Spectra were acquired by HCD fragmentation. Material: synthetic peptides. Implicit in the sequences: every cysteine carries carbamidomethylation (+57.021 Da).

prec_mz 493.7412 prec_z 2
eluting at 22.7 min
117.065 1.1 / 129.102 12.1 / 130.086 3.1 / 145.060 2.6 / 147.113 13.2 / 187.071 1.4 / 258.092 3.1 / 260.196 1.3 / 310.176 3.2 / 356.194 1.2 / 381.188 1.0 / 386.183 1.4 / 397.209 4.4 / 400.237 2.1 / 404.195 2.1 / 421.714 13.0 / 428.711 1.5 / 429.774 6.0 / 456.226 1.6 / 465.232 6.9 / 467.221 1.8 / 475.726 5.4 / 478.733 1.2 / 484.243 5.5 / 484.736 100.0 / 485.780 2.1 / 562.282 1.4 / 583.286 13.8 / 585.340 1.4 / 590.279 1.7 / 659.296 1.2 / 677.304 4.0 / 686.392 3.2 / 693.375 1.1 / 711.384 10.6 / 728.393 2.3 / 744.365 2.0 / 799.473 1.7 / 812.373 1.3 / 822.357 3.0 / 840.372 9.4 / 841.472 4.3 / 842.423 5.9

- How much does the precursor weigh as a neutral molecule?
  985.468 Da, the result of (m/z minus 1.00728) times 2.

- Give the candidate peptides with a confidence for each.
  GSMKWSYK
Certainty: secure

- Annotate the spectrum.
  a2 117.065, y1-H2O 129.102, y1-NH3 130.086, b2 145.060, y1 147.113, b3-H2O 258.092, y2 310.176, y5^2 356.194, b4-H2O 386.183, y3 397.209, b4 404.195, y6^2 421.714, y7-H2O^2 456.226, y7^2 465.232, parent-H2O^2 484.736, a5 562.282, y4 583.286, b5 590.279, b6-H2O 659.296, b6 677.304, y5-H2O 693.375, y5 711.384, a7 812.373, b7-H2O 822.357, b7 840.372, y6 842.423

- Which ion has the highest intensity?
  The peak at m/z 484.736 belongs to parent-H2O^2, i.e. the whole peptide after loss of water.

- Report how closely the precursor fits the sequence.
  m/z (calc) = 493.7418; error = -1.3 ppm.

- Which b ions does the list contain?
  b2, b4, b5, b6 and b7.

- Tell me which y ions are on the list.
  y1, y2, y3, y4, y5, y6 and y7.